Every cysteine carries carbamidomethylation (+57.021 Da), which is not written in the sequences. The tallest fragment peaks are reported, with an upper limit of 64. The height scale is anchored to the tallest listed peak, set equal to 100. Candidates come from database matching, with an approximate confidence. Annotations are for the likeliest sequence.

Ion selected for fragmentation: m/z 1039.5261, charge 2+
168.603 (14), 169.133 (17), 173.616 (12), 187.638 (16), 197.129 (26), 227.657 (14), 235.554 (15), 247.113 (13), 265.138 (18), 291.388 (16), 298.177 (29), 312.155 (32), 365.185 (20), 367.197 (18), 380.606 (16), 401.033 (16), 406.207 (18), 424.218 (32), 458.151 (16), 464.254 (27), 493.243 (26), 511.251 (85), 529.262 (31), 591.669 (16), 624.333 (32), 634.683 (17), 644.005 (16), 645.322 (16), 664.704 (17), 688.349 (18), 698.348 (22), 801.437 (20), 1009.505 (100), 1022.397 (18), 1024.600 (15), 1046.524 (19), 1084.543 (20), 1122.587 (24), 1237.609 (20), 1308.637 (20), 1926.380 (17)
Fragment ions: y(3) +MSK at 365.185 | y(4) +V at 464.254 | y(6) +SF at 698.348 | y(9) +PVD at 1009.505 | y(10) +I at 1122.587 | y(11) +D at 1237.609 | y(12) +A at 1308.637 | b(2) +[+26.0157]-IG at 197.129 | b(3) +T at 298.177 | b(6) +SGS at 529.262 | b(4)-H2O at 367.197 | b(5)-H2O at 424.218 | b(6)-H2O at 511.251 | b(7)-H2O at 624.333 | a(2) at 169.133 | int PVD at 312.155 | int PVDSFV at 645.322
Peptide matches:
1. [+26.0157]-IGTSGSLQADIPVDSFVMSK: 0.90
PTMs: an acetaldehyde adduct on the N-terminus; Calculated monoisotopic mass: 2077.0402 Da; Matched intensity: 58%; Bonds covered: 10 of 19; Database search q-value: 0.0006; Source protein: Uridine phosphorylase (Fjoh_2837, A5FG12); Position in protein: 113-132; Taxon: Flavobacterium johnsoniae; Measured neutral mass: 2077.038 Da

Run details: The sample analysed here came from Flavobacterium johnsoniae UW101. Sample conditions: strain: UW101; extract: SDS-PAGE gel bands, trypsin digest. Protein digestion was performed with trypsin. MS instrument: Orbitrap Fusion Lumos.